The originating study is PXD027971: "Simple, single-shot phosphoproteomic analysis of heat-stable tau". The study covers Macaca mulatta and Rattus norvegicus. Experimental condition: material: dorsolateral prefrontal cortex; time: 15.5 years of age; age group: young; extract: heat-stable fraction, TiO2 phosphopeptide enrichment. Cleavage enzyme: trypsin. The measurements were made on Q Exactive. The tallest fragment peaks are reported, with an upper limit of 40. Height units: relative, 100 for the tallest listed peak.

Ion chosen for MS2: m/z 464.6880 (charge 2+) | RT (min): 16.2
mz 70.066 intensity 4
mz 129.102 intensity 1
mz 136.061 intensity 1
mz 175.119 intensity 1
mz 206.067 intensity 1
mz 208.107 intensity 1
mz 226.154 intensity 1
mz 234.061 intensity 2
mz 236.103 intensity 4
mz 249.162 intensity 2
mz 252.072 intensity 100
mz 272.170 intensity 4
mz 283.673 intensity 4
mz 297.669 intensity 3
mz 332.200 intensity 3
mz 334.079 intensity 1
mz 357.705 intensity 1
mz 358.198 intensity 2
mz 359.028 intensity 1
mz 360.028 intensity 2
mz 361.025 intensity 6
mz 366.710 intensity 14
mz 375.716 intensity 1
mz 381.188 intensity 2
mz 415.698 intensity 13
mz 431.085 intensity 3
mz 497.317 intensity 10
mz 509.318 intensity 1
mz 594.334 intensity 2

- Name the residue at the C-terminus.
  Arginine, R.

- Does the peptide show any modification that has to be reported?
  Yes. To be listed: phosphorylation on S1 and phosphorylation on S3.

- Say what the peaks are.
  175.119,y1
272.170,y2
497.317,y4
249.162,y4++
381.188,y6++
283.673,y5-H3PO4++
332.200,y6-H3PO4++
334.079,b3-H3PO4
415.698,prec-H3PO4++
70.066,immonium P

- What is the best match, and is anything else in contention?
  S[Phospho]PS[Phospho]PKPR [0.99]

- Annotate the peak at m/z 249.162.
  m/z 249.162 is assigned as y4++, that is, the last 4 residues (PKPR), charge 2+.

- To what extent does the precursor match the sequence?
  -0.2 ppm, based on a calculated m/z of 464.6881.

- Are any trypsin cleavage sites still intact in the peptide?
  None.

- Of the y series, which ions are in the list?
  y1, y2, y4 and y6.